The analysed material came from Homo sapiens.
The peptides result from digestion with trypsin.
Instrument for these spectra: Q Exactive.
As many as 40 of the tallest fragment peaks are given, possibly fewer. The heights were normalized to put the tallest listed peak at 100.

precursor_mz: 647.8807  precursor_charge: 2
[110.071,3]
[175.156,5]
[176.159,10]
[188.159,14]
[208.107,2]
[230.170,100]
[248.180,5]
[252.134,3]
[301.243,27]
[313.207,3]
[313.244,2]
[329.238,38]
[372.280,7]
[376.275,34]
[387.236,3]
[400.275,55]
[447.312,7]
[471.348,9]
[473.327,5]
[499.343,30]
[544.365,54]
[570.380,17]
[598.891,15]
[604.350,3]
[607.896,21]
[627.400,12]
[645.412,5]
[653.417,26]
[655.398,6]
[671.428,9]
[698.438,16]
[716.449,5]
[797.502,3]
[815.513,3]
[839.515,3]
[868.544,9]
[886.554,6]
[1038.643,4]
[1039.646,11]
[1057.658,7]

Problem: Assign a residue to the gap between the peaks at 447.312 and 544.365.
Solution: The gap is 97.053, which matches proline (P), residue mass 97.053.

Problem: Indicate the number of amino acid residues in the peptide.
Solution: Residues: 8.

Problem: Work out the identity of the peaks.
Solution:
m/z 376.275: y1 +K[TMT6plex]
m/z 447.312: y2 +A
m/z 544.365: y3 +P
m/z 329.238: b1 +[TMT6plex]-V
m/z 400.275: b2 +A
m/z 499.343: b3 +V
m/z 570.380: b4 +A
m/z 627.400: y4-98
m/z 698.438: y5-98
m/z 797.502: y6-98
m/z 868.544: y7-98
m/z 653.417: b5-98
m/z 301.243: a1
m/z 372.280: a2
m/z 471.348: a3
m/z 598.891: precursor-98(2+)
m/z 230.170: cleaved tag

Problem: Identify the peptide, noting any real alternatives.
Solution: [TMT6plex]-VAVAT[Phospho]PAK[TMT6plex] (confidence 0.99)

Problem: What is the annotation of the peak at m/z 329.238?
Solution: The m/z 329.238 peak is b1, meaning the first residue (V), charge 1+.